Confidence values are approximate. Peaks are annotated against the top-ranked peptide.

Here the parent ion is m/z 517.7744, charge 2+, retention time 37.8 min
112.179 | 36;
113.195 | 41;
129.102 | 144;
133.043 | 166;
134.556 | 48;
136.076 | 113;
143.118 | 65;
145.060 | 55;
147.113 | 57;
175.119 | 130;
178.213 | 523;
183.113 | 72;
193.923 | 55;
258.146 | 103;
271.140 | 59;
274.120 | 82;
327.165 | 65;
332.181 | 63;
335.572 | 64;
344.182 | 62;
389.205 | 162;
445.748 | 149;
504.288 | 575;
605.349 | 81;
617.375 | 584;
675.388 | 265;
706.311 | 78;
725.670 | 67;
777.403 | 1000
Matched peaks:
| m/z | ion |
|---|---|
| 175.119 | y1+ |
| 504.288 | y3+ |
| 617.375 | y4+ |
| 777.403 | y5+ |
| 389.205 | y5++ |
| 445.748 | y6++ |
| 145.060 | b2+ |
| 258.146 | b3+ |
| 274.120 | internal LC(cam) |
| 133.043 | imm(C(cam)) |
Suggested sequence: SGLC(cam)LSK(gg)R
Posterior probability: 0.99
Modifications: carbamidomethylation on C4 and a diglycine remnant of ubiquitin on K7 | Formula: C41H75N15O14S | Calculated monoisotopic mass: 1033.5339 Da | Precursor mass error: +0.4 ppm | Protein match: ORC ubiquitin ligase 1 (OBI1, Q5W0B1) | Position in protein: 503-510 | Species: Homo sapiens | Neutral mass: 1033.534 Da | Order not fixed by the main ion series: S1-G2, S6-K7

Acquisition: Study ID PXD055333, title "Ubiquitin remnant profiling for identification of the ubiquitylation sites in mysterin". The sample under study is from Homo sapiens. Sample conditions: strain: HEK293T; material: cells; genotype: mysterin RING finger mutant (H4014N) overexpression; extract: K-ε-GG ubiquitin remnant peptide enrichment. The protease used was trypsin. Fragment spectra were generated by HCD and measured on Orbitrap Fusion Lumos.